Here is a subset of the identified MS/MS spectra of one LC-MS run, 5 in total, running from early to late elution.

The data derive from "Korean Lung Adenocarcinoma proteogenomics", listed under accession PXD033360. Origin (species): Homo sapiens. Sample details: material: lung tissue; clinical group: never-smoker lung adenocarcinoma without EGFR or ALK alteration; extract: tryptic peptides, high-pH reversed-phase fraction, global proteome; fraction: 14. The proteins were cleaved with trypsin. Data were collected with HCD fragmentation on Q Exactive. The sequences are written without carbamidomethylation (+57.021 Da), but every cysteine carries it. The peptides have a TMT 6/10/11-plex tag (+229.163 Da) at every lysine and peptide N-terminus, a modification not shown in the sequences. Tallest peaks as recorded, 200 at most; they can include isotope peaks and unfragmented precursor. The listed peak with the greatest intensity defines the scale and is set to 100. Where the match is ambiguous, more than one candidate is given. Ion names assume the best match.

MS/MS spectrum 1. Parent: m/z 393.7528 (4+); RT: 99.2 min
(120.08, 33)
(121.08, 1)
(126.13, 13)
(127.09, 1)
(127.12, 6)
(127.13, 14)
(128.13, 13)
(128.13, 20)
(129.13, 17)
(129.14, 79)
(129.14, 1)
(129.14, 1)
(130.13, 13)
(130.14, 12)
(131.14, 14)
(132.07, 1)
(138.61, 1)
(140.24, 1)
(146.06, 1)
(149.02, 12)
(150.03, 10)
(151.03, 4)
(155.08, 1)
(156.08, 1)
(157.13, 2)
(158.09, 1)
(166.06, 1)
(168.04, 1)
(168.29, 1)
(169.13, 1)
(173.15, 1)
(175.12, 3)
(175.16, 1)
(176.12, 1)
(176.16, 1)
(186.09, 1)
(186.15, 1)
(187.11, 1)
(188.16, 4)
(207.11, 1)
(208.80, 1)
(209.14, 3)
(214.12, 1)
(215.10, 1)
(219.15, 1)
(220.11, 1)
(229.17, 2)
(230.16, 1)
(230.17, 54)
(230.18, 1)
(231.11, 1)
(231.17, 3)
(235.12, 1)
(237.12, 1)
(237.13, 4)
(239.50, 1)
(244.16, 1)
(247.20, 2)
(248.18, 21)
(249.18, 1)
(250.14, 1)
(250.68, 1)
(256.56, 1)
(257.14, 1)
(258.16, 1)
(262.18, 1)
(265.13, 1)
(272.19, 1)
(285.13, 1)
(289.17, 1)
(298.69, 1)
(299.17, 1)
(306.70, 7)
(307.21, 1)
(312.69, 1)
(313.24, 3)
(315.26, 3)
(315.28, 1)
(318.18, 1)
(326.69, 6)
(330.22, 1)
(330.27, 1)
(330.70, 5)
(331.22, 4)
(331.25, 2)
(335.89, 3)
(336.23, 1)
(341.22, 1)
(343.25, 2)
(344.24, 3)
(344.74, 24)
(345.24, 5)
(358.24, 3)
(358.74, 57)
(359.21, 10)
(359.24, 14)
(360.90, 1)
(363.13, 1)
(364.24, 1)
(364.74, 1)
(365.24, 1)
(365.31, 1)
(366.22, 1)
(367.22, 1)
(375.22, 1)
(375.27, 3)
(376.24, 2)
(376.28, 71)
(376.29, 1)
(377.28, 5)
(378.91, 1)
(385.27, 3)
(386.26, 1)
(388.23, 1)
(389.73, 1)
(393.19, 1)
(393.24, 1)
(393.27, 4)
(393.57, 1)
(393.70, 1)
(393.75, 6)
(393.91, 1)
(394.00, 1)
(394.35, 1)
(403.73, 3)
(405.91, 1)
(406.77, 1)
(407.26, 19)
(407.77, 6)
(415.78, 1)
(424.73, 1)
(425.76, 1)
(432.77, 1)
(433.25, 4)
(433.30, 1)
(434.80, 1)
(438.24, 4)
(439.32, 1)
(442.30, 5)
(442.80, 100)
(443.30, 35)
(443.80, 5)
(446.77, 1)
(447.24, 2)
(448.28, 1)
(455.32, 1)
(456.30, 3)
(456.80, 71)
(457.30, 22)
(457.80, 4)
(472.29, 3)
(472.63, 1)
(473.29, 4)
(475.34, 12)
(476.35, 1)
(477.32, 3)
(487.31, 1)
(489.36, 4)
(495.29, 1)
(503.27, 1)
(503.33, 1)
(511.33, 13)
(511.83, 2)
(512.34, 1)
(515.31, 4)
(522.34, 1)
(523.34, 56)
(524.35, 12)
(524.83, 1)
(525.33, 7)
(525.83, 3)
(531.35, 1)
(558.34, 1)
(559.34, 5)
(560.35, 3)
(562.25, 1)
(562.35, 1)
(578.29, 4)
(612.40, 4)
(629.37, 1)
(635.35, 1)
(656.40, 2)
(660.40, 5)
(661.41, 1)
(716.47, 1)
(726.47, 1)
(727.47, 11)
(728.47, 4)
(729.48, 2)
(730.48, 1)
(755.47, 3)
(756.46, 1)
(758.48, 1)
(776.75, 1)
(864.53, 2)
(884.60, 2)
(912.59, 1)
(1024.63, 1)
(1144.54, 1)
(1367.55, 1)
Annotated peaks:
y1 +K 376.28
y2 +F 523.34
y2++ 262.18
y3 +H 660.40
y3++ 330.70
b1 +E 359.21
b2 +K 716.47
b2++ 358.74
b3++ +P 407.26
b4 +V 912.59
b4++ 456.80
b5++ +H 525.33
a1 331.22
a4 884.60
p++++ 393.75
int(VH-CO) 209.14
int(VH) 237.13
int(HF-CO) 257.14
int(HF) 285.13
int(KP) 455.32
immonium F 120.08
cleaved tag 230.17
reporter 126.13
reporter 127.12
reporter 127.13
reporter 128.13
reporter 128.13
reporter 129.13
reporter 129.14
reporter 129.14
reporter 129.14
reporter 130.13
reporter 130.14
reporter 131.14
immonium F isotope 121.08
cleaved tag isotope 231.17
b2++ isotope 359.24
y1 isotope 377.28
p++++ isotope 394.00
b3++ isotope 407.77
b4++ isotope 457.30
b4++ 2nd isotope 457.80
y2 isotope 524.35
b5++ isotope 525.83
y3 isotope 661.41
Best hit: EKPVHFK (99%)

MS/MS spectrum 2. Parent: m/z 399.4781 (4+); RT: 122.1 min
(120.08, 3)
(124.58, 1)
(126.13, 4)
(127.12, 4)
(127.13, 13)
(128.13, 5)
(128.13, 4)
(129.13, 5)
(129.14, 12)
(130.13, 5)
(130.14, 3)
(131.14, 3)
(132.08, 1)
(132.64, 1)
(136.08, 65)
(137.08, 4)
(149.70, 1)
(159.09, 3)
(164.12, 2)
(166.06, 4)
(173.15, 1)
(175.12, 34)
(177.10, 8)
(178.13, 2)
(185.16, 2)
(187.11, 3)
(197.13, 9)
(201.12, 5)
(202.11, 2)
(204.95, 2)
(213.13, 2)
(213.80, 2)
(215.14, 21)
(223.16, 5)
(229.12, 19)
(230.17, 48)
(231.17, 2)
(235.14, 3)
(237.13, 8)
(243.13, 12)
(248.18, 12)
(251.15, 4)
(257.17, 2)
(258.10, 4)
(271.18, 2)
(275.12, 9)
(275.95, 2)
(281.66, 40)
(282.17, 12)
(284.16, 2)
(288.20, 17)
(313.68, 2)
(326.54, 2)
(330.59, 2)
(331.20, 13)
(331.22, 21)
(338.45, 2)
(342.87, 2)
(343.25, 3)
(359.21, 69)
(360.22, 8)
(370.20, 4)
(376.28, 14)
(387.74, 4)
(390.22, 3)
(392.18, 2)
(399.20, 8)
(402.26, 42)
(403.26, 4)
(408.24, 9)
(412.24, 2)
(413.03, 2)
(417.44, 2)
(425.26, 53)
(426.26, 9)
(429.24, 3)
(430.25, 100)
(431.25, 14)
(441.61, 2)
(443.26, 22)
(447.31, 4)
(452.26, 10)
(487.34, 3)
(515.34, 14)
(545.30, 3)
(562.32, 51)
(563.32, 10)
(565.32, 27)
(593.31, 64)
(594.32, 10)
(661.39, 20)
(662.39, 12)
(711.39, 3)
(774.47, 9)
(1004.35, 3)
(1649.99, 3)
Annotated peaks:
y1 +R 175.12
y2 +I 288.20
y3 +H 425.26
y3++ 213.13
y4 +H 562.32
y4++ 281.66
y5 +V 661.39
y5++ 331.20
y6 +L 774.47
y6++ 387.74
y7++ +E 452.26
b1 +E 359.21
b2 +A 430.25
b3 +Y 593.31
y2-NH3 271.18
y3-NH3 408.24
y4-NH3 545.30
y7-H2O++ 443.26
b2-H2O 412.24
a1 331.22
a2 402.26
a3 565.32
int(VE-CO) 201.12
int(EL-CO) 215.14
int(HI-CO) 223.16
int(VE) 229.12
int(VH) 237.13
int(EL) 243.13
int(HI) 251.15
int(HH) 275.12
int(YVE) 392.18
immonium Y 136.08
cleaved tag 230.17
reporter 126.13
reporter 127.12
reporter 127.13
reporter 128.13
reporter 128.13
reporter 129.13
reporter 129.14
reporter 130.13
reporter 130.14
reporter 131.14
immonium Y isotope 137.08
cleaved tag isotope 231.17
y4++ isotope 282.17
b1 isotope 360.22
a2 isotope 403.26
y3 isotope 426.26
b2 isotope 431.25
y4 isotope 563.32
b3 isotope 594.32
y5 isotope 662.39
Best hit: EAYVELVHHIR (99%)

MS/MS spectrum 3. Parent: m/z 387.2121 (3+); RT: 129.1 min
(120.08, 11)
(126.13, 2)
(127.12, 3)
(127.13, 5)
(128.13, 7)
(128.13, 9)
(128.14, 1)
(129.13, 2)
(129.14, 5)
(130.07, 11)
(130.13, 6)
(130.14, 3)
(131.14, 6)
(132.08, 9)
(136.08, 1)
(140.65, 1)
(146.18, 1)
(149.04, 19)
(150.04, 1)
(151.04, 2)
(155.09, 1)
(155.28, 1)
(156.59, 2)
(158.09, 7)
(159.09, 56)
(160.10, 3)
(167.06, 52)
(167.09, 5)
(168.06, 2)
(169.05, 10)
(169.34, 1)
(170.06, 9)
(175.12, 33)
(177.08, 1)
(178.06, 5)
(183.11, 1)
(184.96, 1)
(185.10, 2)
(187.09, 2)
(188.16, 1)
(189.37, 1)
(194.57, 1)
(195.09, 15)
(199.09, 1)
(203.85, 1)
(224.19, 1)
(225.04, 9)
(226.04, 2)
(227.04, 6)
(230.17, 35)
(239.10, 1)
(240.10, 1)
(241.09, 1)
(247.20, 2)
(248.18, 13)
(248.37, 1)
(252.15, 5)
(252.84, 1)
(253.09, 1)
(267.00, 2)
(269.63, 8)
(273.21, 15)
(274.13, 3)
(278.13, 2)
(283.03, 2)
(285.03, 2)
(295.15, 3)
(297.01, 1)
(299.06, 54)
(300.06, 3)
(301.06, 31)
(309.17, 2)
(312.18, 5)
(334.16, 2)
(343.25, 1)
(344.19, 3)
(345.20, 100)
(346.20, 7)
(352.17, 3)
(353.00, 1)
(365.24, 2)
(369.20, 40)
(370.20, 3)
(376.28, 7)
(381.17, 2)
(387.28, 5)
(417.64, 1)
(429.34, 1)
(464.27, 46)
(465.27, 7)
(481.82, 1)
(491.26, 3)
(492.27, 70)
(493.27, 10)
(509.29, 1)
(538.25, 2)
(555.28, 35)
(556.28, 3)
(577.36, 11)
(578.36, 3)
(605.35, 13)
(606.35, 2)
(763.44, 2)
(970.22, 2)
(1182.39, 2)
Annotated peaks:
y1 +R 175.12
y2 +H 312.18
y2++ 156.59
y3 +G 369.20
y3++ 185.10
y4 +W 555.28
b1 +D 345.20
b2 +F 492.27
b3 +I 605.35
y1-NH3 158.09
y2-NH3 295.15
y3-NH3 352.17
y4-NH3 538.25
y4-NH3++ 269.63
a2 464.27
a3 577.36
int(GH-CO) 167.09
int(GH) 195.09
int(WGH) 381.17
immonium F 120.08
immonium W 159.09
cleaved tag 230.17
reporter 126.13
reporter 127.12
reporter 127.13
reporter 128.13
reporter 128.13
reporter 128.14
reporter 129.13
reporter 129.14
reporter 130.13
reporter 130.14
reporter 131.14
immonium W isotope 160.10
b1 isotope 346.20
y3 isotope 370.20
a2 isotope 465.27
b2 isotope 493.27
y4 isotope 556.28
a3 isotope 578.36
b3 isotope 606.35
Best hit: DFIWGHR (99%)

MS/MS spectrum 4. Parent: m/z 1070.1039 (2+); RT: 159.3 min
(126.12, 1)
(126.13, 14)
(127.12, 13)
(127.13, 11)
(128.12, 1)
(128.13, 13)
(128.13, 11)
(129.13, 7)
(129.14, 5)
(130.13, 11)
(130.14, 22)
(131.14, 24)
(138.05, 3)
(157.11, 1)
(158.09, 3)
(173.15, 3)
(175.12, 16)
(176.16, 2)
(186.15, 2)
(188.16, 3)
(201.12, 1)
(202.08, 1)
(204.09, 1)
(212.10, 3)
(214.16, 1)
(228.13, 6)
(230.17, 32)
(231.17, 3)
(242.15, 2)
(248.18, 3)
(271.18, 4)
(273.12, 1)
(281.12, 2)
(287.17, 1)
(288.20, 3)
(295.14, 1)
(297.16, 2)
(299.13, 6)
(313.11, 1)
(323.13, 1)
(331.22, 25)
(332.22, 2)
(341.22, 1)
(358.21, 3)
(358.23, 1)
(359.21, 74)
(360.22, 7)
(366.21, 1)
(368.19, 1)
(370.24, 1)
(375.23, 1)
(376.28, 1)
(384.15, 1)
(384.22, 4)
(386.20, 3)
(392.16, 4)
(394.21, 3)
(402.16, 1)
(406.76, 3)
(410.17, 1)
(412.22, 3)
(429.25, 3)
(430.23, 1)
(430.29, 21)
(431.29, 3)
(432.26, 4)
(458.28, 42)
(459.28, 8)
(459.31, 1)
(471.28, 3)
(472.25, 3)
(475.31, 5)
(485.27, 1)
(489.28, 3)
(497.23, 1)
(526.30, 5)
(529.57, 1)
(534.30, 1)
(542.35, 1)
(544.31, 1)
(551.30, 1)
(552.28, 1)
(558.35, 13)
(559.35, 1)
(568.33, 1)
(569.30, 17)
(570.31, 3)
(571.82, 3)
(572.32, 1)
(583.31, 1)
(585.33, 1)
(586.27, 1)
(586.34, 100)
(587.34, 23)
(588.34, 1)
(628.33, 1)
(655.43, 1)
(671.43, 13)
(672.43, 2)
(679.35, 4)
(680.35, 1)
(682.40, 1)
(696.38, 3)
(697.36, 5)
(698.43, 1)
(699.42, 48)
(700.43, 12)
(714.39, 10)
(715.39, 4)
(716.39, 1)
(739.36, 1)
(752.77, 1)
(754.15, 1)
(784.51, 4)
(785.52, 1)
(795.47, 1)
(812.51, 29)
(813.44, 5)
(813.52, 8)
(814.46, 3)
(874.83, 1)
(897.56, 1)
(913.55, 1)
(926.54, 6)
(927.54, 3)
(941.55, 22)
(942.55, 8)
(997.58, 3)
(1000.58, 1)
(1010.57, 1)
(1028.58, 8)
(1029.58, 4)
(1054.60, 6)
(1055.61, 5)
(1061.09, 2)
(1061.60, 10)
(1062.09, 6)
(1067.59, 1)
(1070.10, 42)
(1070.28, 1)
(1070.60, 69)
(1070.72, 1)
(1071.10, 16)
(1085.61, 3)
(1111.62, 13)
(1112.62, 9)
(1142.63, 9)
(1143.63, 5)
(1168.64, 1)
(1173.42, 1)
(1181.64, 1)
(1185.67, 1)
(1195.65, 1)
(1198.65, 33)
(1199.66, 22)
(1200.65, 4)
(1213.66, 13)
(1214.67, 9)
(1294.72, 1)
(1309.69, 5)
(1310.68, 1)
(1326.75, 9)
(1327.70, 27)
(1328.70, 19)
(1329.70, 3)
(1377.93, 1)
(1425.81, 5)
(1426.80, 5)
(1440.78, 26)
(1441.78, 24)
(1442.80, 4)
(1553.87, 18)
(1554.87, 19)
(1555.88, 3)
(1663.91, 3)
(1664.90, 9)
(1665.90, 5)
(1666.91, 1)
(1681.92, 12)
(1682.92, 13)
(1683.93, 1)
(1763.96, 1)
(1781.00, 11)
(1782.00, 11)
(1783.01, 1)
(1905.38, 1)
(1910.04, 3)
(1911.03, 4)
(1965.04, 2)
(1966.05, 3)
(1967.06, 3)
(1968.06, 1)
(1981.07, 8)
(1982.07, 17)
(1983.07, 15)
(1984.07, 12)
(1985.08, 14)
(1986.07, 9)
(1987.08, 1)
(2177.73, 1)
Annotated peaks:
y1 +R 175.12
y2 +L 288.20
y3 +S 375.23
y4 +G 432.26
y5 +G 489.28
y7 +QP 714.39
y10 +GLI 997.58
y11 +G 1054.60
y12 +G 1111.62
y15 +VET 1440.78
y17 +QL 1681.92
y18 +V 1781.00
b1 +E 359.21
b2 +V 458.28
b3 +Q 586.34
b4 +L 699.42
b7 +VET 1028.58
b8 +G 1085.61
b9 +G 1142.63
b12 +GLI 1425.81
b13 +Q 1553.87
y1-H2O 157.11
y1-NH3 158.09
y2-NH3 271.18
y3-NH3 358.21
y5-NH3 472.25
y7-H2O 696.38
y7-NH3 697.36
y13-NH3 1195.65
y17-H2O 1663.91
y17-NH3 1664.90
y18-NH3 1763.96
b3-H2O 568.33
b4-NH3 682.40
b7-H2O 1010.57
b8-H2O 1067.59
b10-H2O 1181.64
b11-H2O 1294.72
a1 331.22
a2 430.29
a3 558.35
a4 671.43
a7 1000.58
p-H2O++ 1061.09
p-NH3++ 1061.60
p++ 1070.10
int(SL) 201.12
int(GGS) 202.08
int(PGG) 212.10
int(QL-CO) 214.16
int(VQ) 228.13
int(QL) 242.15
int(TGGG) 273.12
int(PGGS) 299.13
int(VQL) 341.22
int(PGGSL) 412.22
cleaved tag 230.17
reporter 126.12
reporter 126.13
reporter 127.12
reporter 127.13
reporter 128.12
reporter 128.13
reporter 128.13
reporter 129.13
reporter 129.14
reporter 130.13
reporter 130.14
reporter 131.14
cleaved tag isotope 231.17
a1 isotope 332.22
b1 isotope 360.22
a2 isotope 431.29
b2 isotope 459.28
a3 isotope 559.35
b3 isotope 587.34
b3 2nd isotope 588.34
a4 isotope 672.43
b4 isotope 700.43
y7 isotope 715.39
y7 2nd isotope 716.39
b7 isotope 1029.58
y11 isotope 1055.61
p-NH3++ isotope 1062.09
p++ isotope 1070.60
p++ 2nd isotope 1071.10
y12 isotope 1112.62
b9 isotope 1143.63
y15 isotope 1441.78
y15 2nd isotope 1442.80
b13 isotope 1554.87
b13 2nd isotope 1555.88
y17-NH3 isotope 1665.90
y17-NH3 2nd isotope 1666.91
y17 isotope 1682.92
y17 2nd isotope 1683.93
y18 isotope 1782.00
y18 2nd isotope 1783.01
Best hit: EVQLVETGGGLIQPGGSLR (99%)

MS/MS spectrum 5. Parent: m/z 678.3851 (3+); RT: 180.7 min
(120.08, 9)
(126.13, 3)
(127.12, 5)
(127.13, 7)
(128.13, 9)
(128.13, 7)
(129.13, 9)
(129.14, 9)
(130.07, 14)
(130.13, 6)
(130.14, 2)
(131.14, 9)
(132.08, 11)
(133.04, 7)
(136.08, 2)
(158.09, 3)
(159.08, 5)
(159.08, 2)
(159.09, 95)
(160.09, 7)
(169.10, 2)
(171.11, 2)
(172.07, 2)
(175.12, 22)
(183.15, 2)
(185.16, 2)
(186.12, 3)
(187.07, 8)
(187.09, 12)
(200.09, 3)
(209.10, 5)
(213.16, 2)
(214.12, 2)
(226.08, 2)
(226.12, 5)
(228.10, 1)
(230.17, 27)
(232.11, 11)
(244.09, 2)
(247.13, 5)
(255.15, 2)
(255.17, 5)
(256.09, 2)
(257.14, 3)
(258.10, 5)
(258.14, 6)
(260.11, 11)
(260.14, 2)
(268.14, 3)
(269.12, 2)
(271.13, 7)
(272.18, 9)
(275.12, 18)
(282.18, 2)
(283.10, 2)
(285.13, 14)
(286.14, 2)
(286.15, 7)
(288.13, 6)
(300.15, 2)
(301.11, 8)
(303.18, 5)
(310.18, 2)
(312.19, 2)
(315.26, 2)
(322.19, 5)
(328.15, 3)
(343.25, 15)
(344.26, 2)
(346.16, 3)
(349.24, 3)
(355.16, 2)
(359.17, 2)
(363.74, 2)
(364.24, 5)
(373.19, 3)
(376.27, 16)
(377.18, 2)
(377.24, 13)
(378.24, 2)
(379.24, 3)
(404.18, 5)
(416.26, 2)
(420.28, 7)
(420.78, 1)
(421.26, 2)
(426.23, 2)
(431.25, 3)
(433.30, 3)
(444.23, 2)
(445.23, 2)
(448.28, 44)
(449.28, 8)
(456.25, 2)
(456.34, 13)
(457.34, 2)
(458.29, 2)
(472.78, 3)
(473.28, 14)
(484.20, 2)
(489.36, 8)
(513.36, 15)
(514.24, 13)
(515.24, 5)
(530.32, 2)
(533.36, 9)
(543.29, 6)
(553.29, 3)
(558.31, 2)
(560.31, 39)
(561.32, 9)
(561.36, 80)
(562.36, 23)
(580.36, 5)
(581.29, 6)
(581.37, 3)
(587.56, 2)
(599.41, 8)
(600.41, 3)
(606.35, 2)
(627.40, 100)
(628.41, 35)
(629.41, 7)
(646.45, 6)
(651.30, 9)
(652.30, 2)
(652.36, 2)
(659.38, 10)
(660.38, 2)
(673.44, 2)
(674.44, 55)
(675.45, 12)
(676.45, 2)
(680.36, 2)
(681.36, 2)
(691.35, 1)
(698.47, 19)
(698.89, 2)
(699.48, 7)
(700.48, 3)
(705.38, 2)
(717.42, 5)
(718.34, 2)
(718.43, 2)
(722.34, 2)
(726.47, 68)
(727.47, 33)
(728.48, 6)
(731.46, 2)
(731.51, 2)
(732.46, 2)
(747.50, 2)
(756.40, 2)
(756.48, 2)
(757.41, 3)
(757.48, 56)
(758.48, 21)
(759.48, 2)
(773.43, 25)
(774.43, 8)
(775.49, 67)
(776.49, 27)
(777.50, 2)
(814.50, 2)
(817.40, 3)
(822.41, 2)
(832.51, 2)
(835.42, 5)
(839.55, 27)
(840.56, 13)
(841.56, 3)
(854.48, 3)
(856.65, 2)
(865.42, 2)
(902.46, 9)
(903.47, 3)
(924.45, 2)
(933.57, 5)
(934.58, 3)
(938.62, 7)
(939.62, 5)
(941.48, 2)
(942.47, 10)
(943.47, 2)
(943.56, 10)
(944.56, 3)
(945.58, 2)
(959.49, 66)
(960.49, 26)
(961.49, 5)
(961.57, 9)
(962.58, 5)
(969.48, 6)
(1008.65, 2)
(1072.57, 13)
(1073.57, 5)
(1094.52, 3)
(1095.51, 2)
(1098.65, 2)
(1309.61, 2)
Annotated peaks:
y1 +R 175.12
y2 +Q 303.18
y3 +L 416.26
y4 +G 473.28
y5 +S 560.31
y6 +V 659.38
y7 +N 773.43
y8 +E 902.46
y9 +G 959.49
y10 +I 1072.57
y12++ +TW 680.36
b1 +F 377.24
b2 +A 448.28
b3 +L 561.36
b4 +I 674.44
b5 +T 775.49
b6 +W 961.57
y1-NH3 158.09
y2-NH3 286.15
y4-NH3 456.25
y5-NH3 543.29
y7-NH3 756.40
y9-H2O 941.48
y9-NH3 942.47
b5-H2O 757.48
b6-H2O 943.56
a1 349.24
a2 420.28
a3 533.36
a4 646.45
a5 747.50
a6 933.57
int(GE-CO) 159.08
int(IG) 171.11
int(NV-CO) 186.12
int(GE) 187.07
int(NV) 214.12
int(EN-H2O) 226.08
int(EN) 244.09
int(SGL) 258.14
int(TW-CO) 260.14
int(GEN-H2O) 283.10
int(TW) 288.13
int(IGE) 300.15
int(GEN) 301.11
immonium F 120.08
immonium W 159.09
cleaved tag 230.17
reporter 126.13
reporter 127.12
reporter 127.13
reporter 128.13
reporter 128.13
reporter 129.13
reporter 129.14
reporter 130.13
reporter 130.14
reporter 131.14
immonium W isotope 160.09
b1 isotope 378.24
b2 isotope 449.28
y5 isotope 561.32
b3 isotope 562.36
y6 isotope 660.38
b4 isotope 675.45
b4 2nd isotope 676.45
b5-H2O isotope 758.48
b5-H2O 2nd isotope 759.48
y7 isotope 774.43
b5 isotope 776.49
b5 2nd isotope 777.50
y8 isotope 903.47
a6 isotope 934.58
y9-NH3 isotope 943.47
b6-H2O isotope 944.56
y9 isotope 960.49
y9 2nd isotope 961.49
b6 isotope 962.58
y10 isotope 1073.57
Best hit: FALITWIGENVSGLQR (99%)